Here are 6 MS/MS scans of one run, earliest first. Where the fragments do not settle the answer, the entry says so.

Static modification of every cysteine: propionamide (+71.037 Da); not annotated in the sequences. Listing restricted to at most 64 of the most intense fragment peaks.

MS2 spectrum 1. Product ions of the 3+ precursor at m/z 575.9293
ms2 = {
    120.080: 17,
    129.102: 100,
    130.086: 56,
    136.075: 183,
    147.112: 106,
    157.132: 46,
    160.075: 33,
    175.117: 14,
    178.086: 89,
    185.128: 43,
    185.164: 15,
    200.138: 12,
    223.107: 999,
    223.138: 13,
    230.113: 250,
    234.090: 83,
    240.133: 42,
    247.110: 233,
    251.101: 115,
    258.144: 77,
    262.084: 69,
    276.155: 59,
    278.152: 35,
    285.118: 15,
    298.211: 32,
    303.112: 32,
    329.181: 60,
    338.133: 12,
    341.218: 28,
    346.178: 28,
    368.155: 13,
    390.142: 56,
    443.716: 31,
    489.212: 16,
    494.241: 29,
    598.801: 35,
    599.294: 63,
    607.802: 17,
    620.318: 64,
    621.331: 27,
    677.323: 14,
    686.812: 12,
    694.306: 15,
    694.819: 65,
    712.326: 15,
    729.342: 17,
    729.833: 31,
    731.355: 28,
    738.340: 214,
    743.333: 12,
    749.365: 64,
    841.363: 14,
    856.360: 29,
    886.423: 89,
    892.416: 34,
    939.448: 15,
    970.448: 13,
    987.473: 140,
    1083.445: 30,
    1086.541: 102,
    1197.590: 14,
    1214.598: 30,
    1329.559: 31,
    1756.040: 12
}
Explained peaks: {"147.112": "y1", "276.155": "y2", "620.318": "y6", "749.365": "y7", "886.423": "y8", "443.716": "y8^2+", "987.473": "y9", "494.241": "y9^2+", "1086.541": "y10", "1214.598": "y11", "607.802": "y11^2+", "694.819": "y12^2+", "738.340": "y13^2+", "251.101": "b2", "338.133": "b3", "489.212": "b8^2+", "129.102": "y1-H2O", "130.086": "y1-NH3", "258.144": "y2-H2O", "731.355": "y7-H2O", "970.448": "y9-NH3", "598.801": "y11-H2O^2+", "599.294": "y11-NH3^2+", "729.342": "y13-H2O^2+", "729.833": "y13-NH3^2+", "223.107": "a2", "234.090": "int. SC-CO", "262.084": "int. SC", "303.112": "int. CQ", "329.181": "int. QVT", "368.155": "int. THE", "390.142": "int. SCQ", "136.075": "imm. Y"}
Match: SYSCQVTHEGSTVEK, probability 99%
Modifications: only the fixed ones
Calculated monoisotopic mass: 1724.7676 Da
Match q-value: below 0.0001

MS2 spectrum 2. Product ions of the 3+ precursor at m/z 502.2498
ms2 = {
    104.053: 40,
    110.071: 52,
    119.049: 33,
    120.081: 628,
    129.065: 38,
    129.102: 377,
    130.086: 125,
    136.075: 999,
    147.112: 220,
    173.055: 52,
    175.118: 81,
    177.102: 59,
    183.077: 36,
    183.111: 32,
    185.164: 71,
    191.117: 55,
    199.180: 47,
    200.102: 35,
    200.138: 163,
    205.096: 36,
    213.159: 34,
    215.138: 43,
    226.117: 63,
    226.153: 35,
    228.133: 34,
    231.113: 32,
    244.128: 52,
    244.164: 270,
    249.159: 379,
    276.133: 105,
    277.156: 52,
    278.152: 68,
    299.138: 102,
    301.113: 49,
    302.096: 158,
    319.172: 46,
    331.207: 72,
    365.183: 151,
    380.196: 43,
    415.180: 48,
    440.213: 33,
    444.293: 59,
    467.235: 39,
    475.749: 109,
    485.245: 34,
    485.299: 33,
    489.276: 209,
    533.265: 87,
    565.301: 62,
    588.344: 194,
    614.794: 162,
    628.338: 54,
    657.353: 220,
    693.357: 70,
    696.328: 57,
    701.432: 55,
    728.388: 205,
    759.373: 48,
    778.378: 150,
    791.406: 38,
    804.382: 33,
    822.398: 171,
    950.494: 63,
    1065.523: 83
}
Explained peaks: {"147.112": "y1", "278.152": "y2", "365.183": "y3", "565.301": "y5", "693.357": "y6", "822.398": "y7", "950.494": "y8", "475.749": "y8^2+", "1065.523": "y9", "533.265": "y9^2+", "614.794": "y10^2+", "696.328": "y11^2+", "277.156": "b2", "440.213": "b3", "129.102": "y1-H2O", "130.086": "y1-NH3", "804.382": "y7-H2O", "467.235": "y8-NH3^2+", "249.159": "a2", "244.128": "int. DK", "104.053": "imm. M", "136.075": "imm. Y"}
Match: LYYDKEQTVSMK, probability 99%
Modifications: none
Calculated monoisotopic mass: 1503.7279 Da
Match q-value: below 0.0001

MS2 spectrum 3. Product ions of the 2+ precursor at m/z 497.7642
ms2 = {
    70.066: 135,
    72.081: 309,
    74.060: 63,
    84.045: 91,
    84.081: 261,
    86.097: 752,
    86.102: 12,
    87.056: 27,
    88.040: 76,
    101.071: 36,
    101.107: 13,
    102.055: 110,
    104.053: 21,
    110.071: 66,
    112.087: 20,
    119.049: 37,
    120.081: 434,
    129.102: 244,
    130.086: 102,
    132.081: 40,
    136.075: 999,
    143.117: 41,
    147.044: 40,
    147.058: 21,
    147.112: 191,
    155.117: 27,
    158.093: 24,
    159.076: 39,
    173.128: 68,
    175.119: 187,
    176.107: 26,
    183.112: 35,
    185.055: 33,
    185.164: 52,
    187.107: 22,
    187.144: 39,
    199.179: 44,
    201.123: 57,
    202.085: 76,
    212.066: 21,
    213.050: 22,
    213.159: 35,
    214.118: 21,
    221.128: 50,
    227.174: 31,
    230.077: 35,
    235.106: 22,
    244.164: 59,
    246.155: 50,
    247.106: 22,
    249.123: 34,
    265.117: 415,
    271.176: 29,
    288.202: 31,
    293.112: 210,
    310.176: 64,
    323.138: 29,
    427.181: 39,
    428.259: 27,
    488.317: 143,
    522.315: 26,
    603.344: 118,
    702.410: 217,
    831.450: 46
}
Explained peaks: {"175.119": "y1", "288.202": "y2", "488.317": "y4", "603.344": "y5", "702.410": "y6", "831.450": "y7", "293.112": "b2", "158.093": "y1-NH3", "271.176": "y2-NH3", "265.117": "a2", "173.128": "int. TV-CO", "183.112": "int. TV-H2O", "185.164": "int. VL-CO", "201.123": "int. TV", "213.159": "int. VL", "72.081": "imm. V", "74.060": "imm. T", "84.045": "imm. E-H2O", "86.097": "imm. L/I", "88.040": "imm. D", "102.055": "imm. E", "112.087": "imm. R-NH3", "136.075": "imm. Y"}
Match: YEVDTVLR, probability 99%
Modifications: none
Calculated monoisotopic mass: 993.5131 Da
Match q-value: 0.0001

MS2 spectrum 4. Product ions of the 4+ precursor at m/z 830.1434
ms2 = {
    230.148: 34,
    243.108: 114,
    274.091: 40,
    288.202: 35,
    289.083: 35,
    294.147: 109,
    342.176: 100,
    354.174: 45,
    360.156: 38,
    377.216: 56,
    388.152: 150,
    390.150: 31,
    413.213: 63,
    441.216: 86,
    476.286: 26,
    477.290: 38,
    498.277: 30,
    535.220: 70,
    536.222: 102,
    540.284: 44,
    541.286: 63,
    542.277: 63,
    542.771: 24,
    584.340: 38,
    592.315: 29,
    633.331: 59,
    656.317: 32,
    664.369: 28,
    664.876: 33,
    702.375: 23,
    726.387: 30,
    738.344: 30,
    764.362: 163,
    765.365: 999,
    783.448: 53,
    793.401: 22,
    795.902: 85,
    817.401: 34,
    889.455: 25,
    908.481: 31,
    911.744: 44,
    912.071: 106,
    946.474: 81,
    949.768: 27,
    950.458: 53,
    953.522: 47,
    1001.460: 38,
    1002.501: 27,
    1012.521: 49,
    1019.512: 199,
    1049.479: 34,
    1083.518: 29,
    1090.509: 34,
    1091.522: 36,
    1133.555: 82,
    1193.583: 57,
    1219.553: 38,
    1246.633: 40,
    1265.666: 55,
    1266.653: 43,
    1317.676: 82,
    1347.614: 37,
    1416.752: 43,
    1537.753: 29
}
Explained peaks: none made
Match: not identified
A peptide near this m/z would explain some peaks: NQVALNPQNTVFDAK (2+), giving b2 243.108, b3 342.176, b4 413.213, y9 1019.512, y10 1133.555, y12 1317.676, y13 1416.752

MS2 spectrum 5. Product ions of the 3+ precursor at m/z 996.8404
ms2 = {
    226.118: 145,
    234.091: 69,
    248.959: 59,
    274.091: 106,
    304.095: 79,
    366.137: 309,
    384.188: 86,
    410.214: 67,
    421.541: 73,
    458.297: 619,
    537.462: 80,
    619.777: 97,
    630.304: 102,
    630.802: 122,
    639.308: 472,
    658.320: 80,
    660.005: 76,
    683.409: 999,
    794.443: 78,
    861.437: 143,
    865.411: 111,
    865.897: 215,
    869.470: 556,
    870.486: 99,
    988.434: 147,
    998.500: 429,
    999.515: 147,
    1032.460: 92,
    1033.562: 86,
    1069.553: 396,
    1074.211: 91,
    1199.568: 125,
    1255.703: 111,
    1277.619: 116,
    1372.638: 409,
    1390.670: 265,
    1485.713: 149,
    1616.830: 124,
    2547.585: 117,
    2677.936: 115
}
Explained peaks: {"458.297": "y4", "683.409": "y6", "869.470": "y8", "998.500": "y9", "1069.553": "y10", "1372.638": "y12", "1485.713": "y13", "861.437": "b8", "1277.619": "b13", "639.308": "b13^2+", "1390.670": "b14", "794.443": "y7-H2O", "630.304": "b13-H2O^2+", "630.802": "b13-NH3^2+", "226.118": "int. PQ", "304.095": "int. CE", "384.188": "int. PQSA"}
Match: KPQSAVYSTGSNGILLCEAEGEPQPTIK, probability 90%
Modifications: only the fixed ones
Calculated monoisotopic mass: 2987.4910 Da
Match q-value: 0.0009

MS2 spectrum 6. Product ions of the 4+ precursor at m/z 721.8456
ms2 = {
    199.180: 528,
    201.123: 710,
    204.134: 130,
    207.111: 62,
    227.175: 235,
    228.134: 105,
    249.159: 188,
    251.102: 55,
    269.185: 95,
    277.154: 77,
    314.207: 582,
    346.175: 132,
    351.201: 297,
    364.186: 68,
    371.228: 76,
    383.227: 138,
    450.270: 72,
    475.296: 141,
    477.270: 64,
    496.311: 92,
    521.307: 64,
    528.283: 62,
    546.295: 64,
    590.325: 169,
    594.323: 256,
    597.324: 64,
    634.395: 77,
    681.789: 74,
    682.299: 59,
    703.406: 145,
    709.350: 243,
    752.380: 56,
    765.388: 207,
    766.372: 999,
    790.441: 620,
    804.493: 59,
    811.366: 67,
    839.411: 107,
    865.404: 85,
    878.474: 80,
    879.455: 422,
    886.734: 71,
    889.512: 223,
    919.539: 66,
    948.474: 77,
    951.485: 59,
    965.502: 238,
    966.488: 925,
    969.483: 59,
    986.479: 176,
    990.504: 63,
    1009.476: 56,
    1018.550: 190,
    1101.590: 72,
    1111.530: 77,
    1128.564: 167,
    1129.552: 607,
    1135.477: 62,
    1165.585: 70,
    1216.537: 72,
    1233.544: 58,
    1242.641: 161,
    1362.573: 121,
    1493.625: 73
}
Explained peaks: {"475.296": "y4", "590.325": "y5", "703.406": "y6", "790.441": "y7", "889.512": "y8", "1018.550": "y9", "1165.585": "y10", "886.734": "y22^3+", "227.175": "b2", "1101.590": "y10-CH4SO", "528.283": "b9-NH3^2+", "199.180": "a2"}
Match: LILNYSPRDEEEEMM[Oxidation]EVSLDATKR, probability 80% or LILNYSPRDEEEEM[Oxidation]MEVSLDATKR, probability 5%

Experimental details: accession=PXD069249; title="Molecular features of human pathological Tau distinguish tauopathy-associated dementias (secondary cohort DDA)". The sample was sourced from Homo sapiens. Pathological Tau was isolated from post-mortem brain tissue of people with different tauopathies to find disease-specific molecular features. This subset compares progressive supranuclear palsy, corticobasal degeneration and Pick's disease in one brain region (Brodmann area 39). Experimental condition: material: brain tissue, Brodmann area 39; extract: sarkosyl-insoluble fraction; clinical group: progressive supranuclear palsy. The peptides result from digestion with trypsin. Spectra from Q Exactive HF, fragmentation method HCD.